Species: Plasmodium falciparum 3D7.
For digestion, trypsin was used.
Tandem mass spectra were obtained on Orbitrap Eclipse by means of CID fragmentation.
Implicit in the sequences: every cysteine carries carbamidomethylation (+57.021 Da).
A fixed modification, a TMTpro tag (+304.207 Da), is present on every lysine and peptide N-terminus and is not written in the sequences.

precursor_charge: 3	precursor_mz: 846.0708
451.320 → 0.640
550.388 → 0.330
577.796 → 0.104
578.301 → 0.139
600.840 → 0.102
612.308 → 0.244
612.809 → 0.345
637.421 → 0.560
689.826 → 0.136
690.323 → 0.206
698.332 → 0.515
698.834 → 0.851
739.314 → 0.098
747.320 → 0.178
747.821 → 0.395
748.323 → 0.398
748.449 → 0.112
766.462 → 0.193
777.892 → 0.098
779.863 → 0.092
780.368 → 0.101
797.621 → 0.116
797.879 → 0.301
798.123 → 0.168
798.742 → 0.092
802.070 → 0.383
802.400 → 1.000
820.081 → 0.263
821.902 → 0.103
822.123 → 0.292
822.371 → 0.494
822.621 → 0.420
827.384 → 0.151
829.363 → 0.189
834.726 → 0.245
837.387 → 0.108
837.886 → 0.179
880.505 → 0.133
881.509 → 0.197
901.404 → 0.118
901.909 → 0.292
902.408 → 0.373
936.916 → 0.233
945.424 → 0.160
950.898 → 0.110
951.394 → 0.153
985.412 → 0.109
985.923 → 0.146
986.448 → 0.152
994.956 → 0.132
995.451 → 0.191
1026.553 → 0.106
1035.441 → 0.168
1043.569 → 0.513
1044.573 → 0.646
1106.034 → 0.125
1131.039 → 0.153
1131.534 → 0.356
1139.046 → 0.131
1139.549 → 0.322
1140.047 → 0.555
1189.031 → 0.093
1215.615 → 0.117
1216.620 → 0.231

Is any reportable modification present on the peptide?
Yes, it is modified: phosphorylation on S8.

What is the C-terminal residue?
Lysine, symbol K.

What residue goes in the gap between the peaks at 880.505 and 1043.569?
The separation is 163.064, consistent with tyrosine (Y) at residue mass 163.063.

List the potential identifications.
RNYTSNNS[+79.9663]GDYNESVK
How sure: 90%

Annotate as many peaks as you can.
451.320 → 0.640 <y1+>
550.388 → 0.330 <y2+>
577.796 → 0.104 <b7++>
578.301 → 0.139 <b7++ M+1>
600.840 → 0.102 <?>
612.308 → 0.244 <b8-H3PO4++>
612.809 → 0.345 <b8-H3PO4++ M+1>
637.421 → 0.560 <y3+>
689.826 → 0.136 <?>
690.323 → 0.206 <?>
698.332 → 0.515 <b10-H3PO4++>
698.834 → 0.851 <b10-H3PO4++ M+1>
739.314 → 0.098 <?>
747.320 → 0.178 <b10++>
747.821 → 0.395 <?>
748.323 → 0.398 <?>
748.449 → 0.112 <y4-H2O+>
766.462 → 0.193 <y4+>
777.892 → 0.098 <?>
779.863 → 0.092 <b11-H3PO4++>
780.368 → 0.101 <b11-H3PO4++ M+1>
797.621 → 0.116 <?>
797.879 → 0.301 <?>
798.123 → 0.168 <?>
798.742 → 0.092 <?>
802.070 → 0.383 <?>
802.400 → 1.000 <?>
820.081 → 0.263 <?>
821.902 → 0.103 <?>
822.123 → 0.292 <?>
822.371 → 0.494 <?>
822.621 → 0.420 <?>
827.384 → 0.151 <?>
829.363 → 0.189 <?>
834.726 → 0.245 <?>
837.387 → 0.108 <?>
837.886 → 0.179 <?>
880.505 → 0.133 <y5+>
881.509 → 0.197 <?>
901.404 → 0.118 <b13-H3PO4++>
901.909 → 0.292 <?>
902.408 → 0.373 <?>
936.916 → 0.233 <?>
945.424 → 0.160 <?>
950.898 → 0.110 <?>
951.394 → 0.153 <?>
985.412 → 0.109 <?>
985.923 → 0.146 <?>
986.448 → 0.152 <?>
994.956 → 0.132 <?>
995.451 → 0.191 <?>
1026.553 → 0.106 <?>
1035.441 → 0.168 <?>
1043.569 → 0.513 <y6+>
1044.573 → 0.646 <y6+ M+1>
1106.034 → 0.125 <?>
1131.039 → 0.153 <?>
1131.534 → 0.356 <?>
1139.046 → 0.131 <?>
1139.549 → 0.322 <?>
1140.047 → 0.555 <?>
1189.031 → 0.093 <?>
1215.615 → 0.117 <y8+>
1216.620 → 0.231 <?>

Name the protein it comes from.
E3 ubiquitin-protein ligase CHIP (PF3D7_0707700, Q8IC12), residues 615 to 630.

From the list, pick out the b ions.
b7 and b10.

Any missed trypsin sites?
The count is 1, after R1.